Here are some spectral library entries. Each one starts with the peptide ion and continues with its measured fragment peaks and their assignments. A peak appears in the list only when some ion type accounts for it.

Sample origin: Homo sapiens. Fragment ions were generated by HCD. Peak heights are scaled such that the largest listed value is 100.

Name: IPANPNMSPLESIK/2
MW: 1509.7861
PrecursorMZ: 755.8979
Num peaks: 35
129.102 13 y1-H2O+
130.086 9 y1-NH3+
141.102 10 internal-PA-CO
147.113 20 y1+
169.097 24 internal-PA
183.149 20 a2+
211.144 31 b2+
212.103 8 internal-NP
260.197 9 y2+
264.170 8 b3-H2O+
282.181 17 b3+
283.140 74 internal-PAN
340.185 7 internal-PLE
343.145 3 internal-PNM
347.228 15 y3+
368.229 13 a4+
379.198 11 b4-NH3+
396.224 41 b4+
427.217 6 internal-SPLE
476.269 7 y4+
558.291 23 y10++
606.801 9 y11-NH3++
615.313 12 y11++
625.276 3 internal-PANPNM
686.406 27 y6+
690.850 13 y13-NH3++
699.359 48 y13++
699.859 52 y13++ isotope
747.387 8 precursor-NH3++
773.441 27 y7+
807.382 6 b8-H2O+
825.391 9 b8+
1018.523 11 y9+
1115.576 100 y10+
1229.628 15 y11+
Reliability: 0.99

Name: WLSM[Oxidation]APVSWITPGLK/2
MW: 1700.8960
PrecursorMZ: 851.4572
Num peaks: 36
129.102 13 y1-H2O+
130.086 9 y1-NH3+
147.112 13 y1+
155.081 9 internal-PG
159.091 34 imm(W)
169.133 11 internal-PV-CO
197.128 7 internal-PV
219.079 6 internal-M[Oxidation]A
235.074 37 internal-SM[Oxidation]
260.196 7 y2+
268.165 10 internal-APV
272.175 82 a2+
284.159 6 internal-PVS
300.171 26 b2+
306.112 27 internal-SM[Oxidation]A
317.218 8 y3+
387.201 16 b3+
414.271 97 y4+
419.197 10 internal-LSM[Oxidation]A
470.239 12 b4-CH4SO+
515.319 42 y5+
541.277 8 b5-CH4SO+
549.322 8 y10++
577.280 9 a5+
605.276 8 b5+
628.402 12 y6+
684.373 8 internal-PVSWIT
814.478 13 y7+
901.512 24 y8+
1000.581 6 y9+
1079.632 8 y10-H2O+
1097.634 100 y10+
1168.674 29 y11+
1251.710 7 y12-CH4SO+
1338.734 19 y13-CH4SO+
1402.738 23 y13+
Reliability: 0.99

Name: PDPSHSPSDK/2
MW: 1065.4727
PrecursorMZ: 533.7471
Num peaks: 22
110.072 2 imm(H)
129.103 4 y1-H2O+
130.087 3 y1-NH3+
147.114 10 y1+
185.093 38 a2+
213.088 51 b2+
262.141 4 y2+
335.663 13 y6++
379.178 3 y7++
409.186 4 internal-PSHS
418.700 16 y8-H2O++
427.706 100 y8++
446.229 20 y4+
485.218 15 y9++
621.264 4 b6+
652.306 3 y6-H2O+
670.317 11 y6+
757.350 12 y7+
836.392 11 y8-H2O+
854.403 95 y8+
920.378 3 b9+
969.437 15 y9+
Reliability: 0.98

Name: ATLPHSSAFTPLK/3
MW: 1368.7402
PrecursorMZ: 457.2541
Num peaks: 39
110.071 28 imm(H)
120.081 14 imm(F)
129.102 18 y1-H2O+
130.086 16 y1-NH3+
145.097 67 a2+
147.113 29 y1+
155.082 11 b2-H2O+
173.092 57 b2+
183.149 16 internal-LP-CO
187.144 27 internal-TL-CO
197.129 11 internal-TL-H2O
207.125 12 internal-PH-CO
211.144 13 internal-LP
215.139 9 internal-TL
225.099 19 internal-HS
235.119 100 internal-PH
260.197 6 y2+
268.166 27 b3-H2O+
322.151 6 internal-PHS
330.192 5 y6-NH3++
339.238 5 y3-H2O+
348.203 10 internal-LPH
357.250 64 y3+
485.262 35 y9-H2O++
494.267 76 y9++
533.788 36 y10-H2O++
542.793 76 y10++
590.332 7 y11-H2O++
599.336 22 y11++
605.369 12 y5+
627.287 4 internal-PHSSAF
649.859 7 y12++
650.362 9 y12++ isotope
676.408 13 y6+
763.435 29 y7+
832.456 18 y8-H2O+
850.467 84 y8+
987.526 19 y9+
1084.581 9 y10+
Reliability: 0.99